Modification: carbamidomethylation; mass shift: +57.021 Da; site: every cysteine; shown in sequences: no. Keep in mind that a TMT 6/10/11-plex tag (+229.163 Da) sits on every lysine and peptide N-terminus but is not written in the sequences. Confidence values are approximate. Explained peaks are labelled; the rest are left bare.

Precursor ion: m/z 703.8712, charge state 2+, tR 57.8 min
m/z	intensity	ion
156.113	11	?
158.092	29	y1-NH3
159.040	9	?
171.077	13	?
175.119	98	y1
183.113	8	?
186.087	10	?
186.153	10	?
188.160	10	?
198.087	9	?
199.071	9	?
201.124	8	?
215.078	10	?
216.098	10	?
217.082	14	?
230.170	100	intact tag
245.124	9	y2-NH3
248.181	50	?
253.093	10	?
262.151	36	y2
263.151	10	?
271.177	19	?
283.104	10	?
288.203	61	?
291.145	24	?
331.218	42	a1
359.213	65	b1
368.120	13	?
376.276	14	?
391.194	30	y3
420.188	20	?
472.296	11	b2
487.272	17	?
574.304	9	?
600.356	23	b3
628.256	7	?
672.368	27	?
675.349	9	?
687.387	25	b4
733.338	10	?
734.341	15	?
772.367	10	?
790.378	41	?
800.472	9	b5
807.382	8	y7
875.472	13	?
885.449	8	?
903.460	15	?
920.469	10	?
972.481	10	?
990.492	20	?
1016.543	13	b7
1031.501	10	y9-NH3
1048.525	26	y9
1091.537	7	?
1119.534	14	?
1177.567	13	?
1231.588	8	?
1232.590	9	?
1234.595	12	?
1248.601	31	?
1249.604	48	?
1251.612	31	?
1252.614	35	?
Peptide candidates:
1. EIQSITDESR (confidence 0.98)
Modifications: only the fixed ones
Calculated monoisotopic mass: 1405.7252 Da
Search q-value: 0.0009
Precursor neutral mass: 1405.728 Da
Likely also present: EQSESLSELR/2 at m/z 703.87, with y2 (288.20) | b2 (487.27) | b3 (574.30) | b5 (790.38) | b6 (903.46) | y8 (920.47) | b7 (990.49) | b8 (1119.53)

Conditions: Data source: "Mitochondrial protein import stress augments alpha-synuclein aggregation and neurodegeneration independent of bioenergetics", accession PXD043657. The sample was taken from Mus musculus. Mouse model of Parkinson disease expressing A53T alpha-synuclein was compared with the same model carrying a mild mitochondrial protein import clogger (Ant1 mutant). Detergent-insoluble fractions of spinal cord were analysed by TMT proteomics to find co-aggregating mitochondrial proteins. The sample: material: spinal cord, Triton X-100 insoluble fraction; extract: 0.5% Triton X-100 insoluble fraction. The sample was digested using trypsin. Data acquired on Orbitrap Fusion Lumos.